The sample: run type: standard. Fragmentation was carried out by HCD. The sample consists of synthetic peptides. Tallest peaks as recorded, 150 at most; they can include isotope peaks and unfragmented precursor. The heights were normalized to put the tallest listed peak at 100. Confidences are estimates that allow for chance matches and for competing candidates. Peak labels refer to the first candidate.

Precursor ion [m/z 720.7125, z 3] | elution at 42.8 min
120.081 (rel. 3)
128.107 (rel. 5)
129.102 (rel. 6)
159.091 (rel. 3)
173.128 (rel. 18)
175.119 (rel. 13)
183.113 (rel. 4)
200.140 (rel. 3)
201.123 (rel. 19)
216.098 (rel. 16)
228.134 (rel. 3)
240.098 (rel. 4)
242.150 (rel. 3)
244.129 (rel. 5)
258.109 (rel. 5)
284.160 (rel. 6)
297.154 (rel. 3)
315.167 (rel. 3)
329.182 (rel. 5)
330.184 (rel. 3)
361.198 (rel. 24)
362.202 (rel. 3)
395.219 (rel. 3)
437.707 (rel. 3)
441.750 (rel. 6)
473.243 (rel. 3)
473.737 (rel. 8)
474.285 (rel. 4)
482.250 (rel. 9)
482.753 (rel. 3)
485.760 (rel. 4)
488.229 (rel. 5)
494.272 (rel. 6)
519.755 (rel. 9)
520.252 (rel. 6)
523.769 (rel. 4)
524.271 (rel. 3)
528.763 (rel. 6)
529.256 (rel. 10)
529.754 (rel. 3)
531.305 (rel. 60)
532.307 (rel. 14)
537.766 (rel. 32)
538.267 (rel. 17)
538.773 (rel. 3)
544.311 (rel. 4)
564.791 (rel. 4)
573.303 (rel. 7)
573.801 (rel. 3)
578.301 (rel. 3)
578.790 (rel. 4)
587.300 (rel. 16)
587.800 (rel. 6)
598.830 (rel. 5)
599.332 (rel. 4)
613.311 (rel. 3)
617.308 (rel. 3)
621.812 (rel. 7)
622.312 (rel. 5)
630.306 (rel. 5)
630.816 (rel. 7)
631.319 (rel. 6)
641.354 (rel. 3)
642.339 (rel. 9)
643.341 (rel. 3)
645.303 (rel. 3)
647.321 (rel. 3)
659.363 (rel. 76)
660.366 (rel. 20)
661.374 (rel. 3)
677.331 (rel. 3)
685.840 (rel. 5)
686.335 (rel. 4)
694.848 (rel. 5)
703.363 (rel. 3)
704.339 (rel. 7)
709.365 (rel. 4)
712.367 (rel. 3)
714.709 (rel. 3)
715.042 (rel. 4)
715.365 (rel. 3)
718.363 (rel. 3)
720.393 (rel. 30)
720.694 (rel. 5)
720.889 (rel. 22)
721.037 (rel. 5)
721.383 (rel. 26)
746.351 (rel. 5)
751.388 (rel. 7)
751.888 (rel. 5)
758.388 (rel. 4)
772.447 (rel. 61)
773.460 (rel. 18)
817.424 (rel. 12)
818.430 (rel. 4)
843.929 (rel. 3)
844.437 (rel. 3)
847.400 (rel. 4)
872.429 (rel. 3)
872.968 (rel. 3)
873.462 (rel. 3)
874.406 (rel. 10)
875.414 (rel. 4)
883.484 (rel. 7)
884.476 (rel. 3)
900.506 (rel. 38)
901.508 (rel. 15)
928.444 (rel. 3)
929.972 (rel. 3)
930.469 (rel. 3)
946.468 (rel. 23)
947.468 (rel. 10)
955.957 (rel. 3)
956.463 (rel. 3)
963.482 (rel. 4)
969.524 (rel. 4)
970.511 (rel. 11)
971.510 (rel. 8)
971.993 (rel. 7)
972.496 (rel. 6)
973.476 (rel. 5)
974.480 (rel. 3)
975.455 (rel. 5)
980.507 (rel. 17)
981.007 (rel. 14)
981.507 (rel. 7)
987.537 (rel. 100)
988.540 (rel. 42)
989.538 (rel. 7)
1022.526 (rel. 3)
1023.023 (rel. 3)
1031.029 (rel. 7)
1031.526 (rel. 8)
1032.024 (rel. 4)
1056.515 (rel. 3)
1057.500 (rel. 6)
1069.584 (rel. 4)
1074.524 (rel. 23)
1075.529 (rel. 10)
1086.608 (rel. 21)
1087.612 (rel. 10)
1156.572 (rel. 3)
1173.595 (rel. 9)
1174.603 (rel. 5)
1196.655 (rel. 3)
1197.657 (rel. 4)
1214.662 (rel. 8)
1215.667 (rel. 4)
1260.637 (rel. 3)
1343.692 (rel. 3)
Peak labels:
| m/z | ion |
|---|---|
| 175.119 | y1 |
| 361.198 | y2 |
| 474.285 | y3 |
| 531.305 | y4 |
| 659.363 | y5 |
| 772.447 | y6 |
| 900.506 | y7 |
| 987.537 | y8 |
| 494.272 | y8 2+ |
| 1086.608 | y9 |
| 1214.662 | y10 |
| 872.968 | y14 2+ |
| 980.507 | y16 2+ |
| 1031.029 | y17 2+ |
| 201.123 | b2 |
| 544.311 | b5 |
| 704.339 | b6 |
| 817.424 | b7 |
| 946.468 | b8 |
| 473.737 | b8 2+ |
| 1074.524 | b9 |
| 537.766 | b9 2+ |
| 1173.595 | b10 |
| 587.300 | b10 2+ |
| 1260.637 | b11 |
| 630.816 | b11 2+ |
| 694.848 | b12 2+ |
| 751.388 | b13 2+ |
| 843.929 | b15 2+ |
| 642.339 | y5-NH3 |
| 883.484 | y7-NH3 |
| 969.524 | y8-H2O |
| 970.511 | y8-NH3 |
| 485.760 | y8-NH3 2+ |
| 1069.584 | y9-NH3 |
| 1196.655 | y10-H2O |
| 598.830 | y10-H2O 2+ |
| 971.993 | y16-NH3 2+ |
| 1022.526 | y17-NH3 2+ |
| 183.113 | b2-H2O |
| 284.160 | b3-H2O |
| 1056.515 | b9-H2O |
| 1057.500 | b9-NH3 |
| 528.763 | b9-H2O 2+ |
| 529.256 | b9-NH3 2+ |
| 1156.572 | b10-NH3 |
| 578.301 | b10-H2O 2+ |
| 578.790 | b10-NH3 2+ |
| 621.812 | b11-H2O 2+ |
| 685.840 | b12-H2O 2+ |
| 173.128 | a2 |
| 714.709 | precursor-H2O 3+ |
| 200.140 | int QV-CO |
| 216.098 | int TN |
| 228.134 | int QV |
| 240.098 | int EQ-H2O |
| 242.150 | int QL |
| 258.109 | int EQ |
| 297.154 | int QVS-H2O |
| 315.167 | int QVS |
| 329.182 | int SQL |
| 159.091 | W immonium |
| 362.202 | y2 13C |
| 529.754 | b9-NH3 2+ 13C |
| 532.307 | y4 13C |
| 538.267 | b9 2+ 13C |
| 538.773 | b9 2+ 13C2 |
| 587.800 | b10 2+ 13C |
| 599.332 | y10-H2O 2+ 13C |
| 622.312 | b11-H2O 2+ 13C |
| 631.319 | b11 2+ 13C |
| 643.341 | y5-NH3 13C |
| 660.366 | y5 13C |
| 661.374 | y5 13C2 |
| 715.042 | precursor-H2O 3+ 13C |
| 751.888 | b13 2+ 13C |
| 818.430 | b7 13C |
| 844.437 | b15 2+ 13C |
| 873.462 | y14 2+ 13C |
| 901.508 | y7 13C |
| 947.468 | b8 13C |
| 971.510 | y8-NH3 13C |
| 972.496 | y16-NH3 2+ 13C |
| 981.007 | y16 2+ 13C |
| 981.507 | y16 2+ 13C2 |
| 988.540 | y8 13C |
| 989.538 | y8 13C2 |
| 1023.023 | y17-NH3 2+ 13C |
| 1031.526 | y17 2+ 13C |
| 1032.024 | y17 2+ 13C2 |
| 1075.529 | b9 13C |
| 1087.612 | y9 13C |
| 1174.603 | b10 13C |
| 1197.657 | y10-H2O 13C |
| 1215.667 | y10 13C |
Assignment: VTTNKC[+57.0215]LEQVSQLQGLWR
Estimated probability: 99%
Modifications: carbamidomethylation on C6
Share of listed intensity explained: 78%